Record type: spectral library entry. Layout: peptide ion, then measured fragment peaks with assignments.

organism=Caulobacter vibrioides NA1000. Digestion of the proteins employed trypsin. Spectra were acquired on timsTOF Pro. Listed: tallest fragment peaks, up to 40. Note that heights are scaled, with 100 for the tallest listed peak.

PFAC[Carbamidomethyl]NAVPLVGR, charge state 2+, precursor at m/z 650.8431
217.130	4	a2
245.128	8	b2
275.081	2	internal C[Carbamidomethyl]N
316.161	9	b3
317.170	4	?
346.116	3	internal AC[Carbamidomethyl]N
385.183	2	?
386.194	3	?
445.184	2	internal C[Carbamidomethyl]NAV
476.195	4	b4
482.204	5	?
493.266	2	y9²⁺
498.224	4	?
499.196	2	?
501.258	2	?
516.216	2	?
517.225	2	?
541.344	62	y5
545.222	5	?
555.734	2	?
573.213	5	b5-NH3
590.237	7	b5
616.251	4	?
633.273	2	?
640.412	22	y6
644.249	12	b6-NH3
661.276	8	b6
663.289	3	?
711.451	15	y7
732.353	3	?
760.339	14	b7
808.469	2	y8-NH3
825.490	9	y8
825.510	6	?
943.486	2	?
985.523	17	y9
1041.532	2	?
1056.559	28	y10
1203.635	9	y11
1300.686	100	precursor
Confidence: secure, 99%

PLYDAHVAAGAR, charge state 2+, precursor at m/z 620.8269
237.132	2	?
284.123	2	?
303.172	2	y3
341.190	6	y7²⁺
350.130	2	?
374.208	7	b3
379.208	3	internal AHVA
423.194	3	?
428.223	3	y5-NH3
434.221	5	b8²⁺
443.202	2	?
445.232	2	?
445.251	13	y5
489.234	2	b4
507.253	2	?
516.241	3	?
544.319	15	y6
555.808	2	?
560.274	3	b5
564.304	3	?
572.323	2	?
586.259	2	?
612.313	4	precursor-NH3²⁺
669.339	2	a6
670.331	2	?
681.378	25	y7
697.329	8	b6
699.338	2	?
752.410	10	y8
768.403	2	?
775.383	2	?
844.449	8	?
845.451	8	?
851.421	2	?
867.435	16	b8
973.532	2	?
1030.508	41	y10
1143.583	18	y11
1144.608	4	?
1240.642	100	precursor
Confidence: secure, 99%